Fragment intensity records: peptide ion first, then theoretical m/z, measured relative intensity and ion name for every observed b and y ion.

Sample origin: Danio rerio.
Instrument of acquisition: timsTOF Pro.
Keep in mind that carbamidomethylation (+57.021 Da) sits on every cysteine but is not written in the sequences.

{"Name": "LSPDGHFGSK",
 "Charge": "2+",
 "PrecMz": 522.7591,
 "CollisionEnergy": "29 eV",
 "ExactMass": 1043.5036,
 "peaks": [[291.166, 7, "y3"], [438.235, 39, "y4"], [575.294, 38, "y5"], [632.315, 100, "y6"], [747.342, 90, "y7"], [754.352, 6, "b7"], [811.373, 14, "b8"], [844.395, 32, "y8"], [931.427, 7, "y9"]]}

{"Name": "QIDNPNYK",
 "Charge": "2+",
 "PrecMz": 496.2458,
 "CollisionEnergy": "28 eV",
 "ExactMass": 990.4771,
 "peaks": [[310.176, 62, "y2"], [424.219, 14, "y3"], [471.220, 62, "b4"], [521.272, 100, "y4"], [568.273, 13, "b5"], [635.315, 58, "y5"], [750.342, 92, "y6"], [845.379, 70, "b7"], [863.426, 28, "y7"]]}

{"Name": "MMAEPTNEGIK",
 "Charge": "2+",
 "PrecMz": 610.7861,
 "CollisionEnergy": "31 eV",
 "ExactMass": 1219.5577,
 "peaks": [[260.197, 4, "y2"], [263.088, 65, "b2"], [317.218, 22, "y3"], [334.125, 100, "b3"], [446.261, 14, "y4"], [463.168, 46, "b4"], [560.221, 20, "b5"], [560.304, 48, "y5"], [661.352, 22, "y6"], [758.404, 100, "y7"], [775.311, 13, "b7"], [887.447, 22, "y8"], [904.354, 9, "b8"], [958.484, 27, "y9"], [961.375, 20, "b9"], [1089.525, 34, "y10"]]}

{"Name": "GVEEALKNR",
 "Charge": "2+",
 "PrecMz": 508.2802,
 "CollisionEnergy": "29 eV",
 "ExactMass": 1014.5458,
 "peaks": [[286.140, 6, "b3"], [289.162, 32, "y2"], [415.182, 26, "b4"], [417.257, 100, "y3"], [486.219, 24, "b5"], [530.341, 75, "y4"], [599.304, 22, "b6"], [601.378, 37, "y5"], [730.421, 37, "y6"], [841.441, 29, "b8"], [859.463, 39, "y7"]]}

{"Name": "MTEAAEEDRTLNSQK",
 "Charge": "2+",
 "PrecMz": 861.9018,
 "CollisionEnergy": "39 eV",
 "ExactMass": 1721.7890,
 "peaks": [[362.138, 70, "b3"], [362.203, 70, "y3"], [433.175, 47, "b4"], [476.246, 100, "y4"], [504.212, 32, "b5"], [589.330, 30, "y5"], [633.255, 14, "b6"], [762.297, 32, "b7"], [846.479, 32, "y7"], [961.506, 15, "y8"], [1033.426, 16, "b9"], [1090.549, 29, "y9"], [1290.628, 13, "y11"]]}

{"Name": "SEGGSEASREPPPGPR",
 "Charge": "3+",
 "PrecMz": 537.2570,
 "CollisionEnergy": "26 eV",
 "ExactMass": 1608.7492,
 "peaks": [[217.082, 17, "b2"], [274.103, 20, "b3"], [310.679, 21, "y6^2"], [331.125, 4, "b4"], [426.246, 13, "y4"], [453.251, 22, "y8^2"], [495.710, 21, "b10^2"], [496.767, 18, "y9^2"], [523.299, 21, "y5"], [532.286, 25, "y10^2"], [596.807, 15, "y11^2"], [620.352, 16, "y6"], [640.323, 19, "y12^2"], [668.834, 27, "y13^2"], [697.345, 100, "y14^2"], [749.394, 9, "y7"], [761.866, 23, "y15^2"]]}

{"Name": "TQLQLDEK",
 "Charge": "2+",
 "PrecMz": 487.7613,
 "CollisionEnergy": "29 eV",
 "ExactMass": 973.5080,
 "peaks": [[230.114, 25, "b2"], [276.155, 31, "y2"], [343.198, 17, "b3"], [391.182, 51, "y3"], [471.256, 26, "b4"], [504.266, 91, "y4"], [632.325, 61, "y5"], [699.367, 10, "b6"], [745.409, 100, "y6"], [873.468, 5, "y7"]]}

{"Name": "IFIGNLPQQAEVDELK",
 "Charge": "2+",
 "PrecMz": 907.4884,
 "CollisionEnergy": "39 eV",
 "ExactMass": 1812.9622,
 "peaks": [[260.197, 22, "y2"], [261.160, 73, "b2"], [374.244, 14, "b3"], [389.239, 21, "y3"], [431.265, 34, "b4"], [504.266, 17, "y4"], [545.308, 100, "b5"], [603.335, 51, "y5"], [658.392, 98, "b6"], [732.377, 32, "y6"], [755.445, 20, "b7"], [803.415, 32, "y7"], [931.473, 18, "y8"], [1011.562, 13, "b9"], [1059.532, 11, "y9"], [1082.599, 11, "b10"], [1156.584, 80, "y10"], [1269.668, 5, "y11"], [1383.711, 6, "y12"], [1425.737, 5, "b13"], [1440.733, 5, "y13"]]}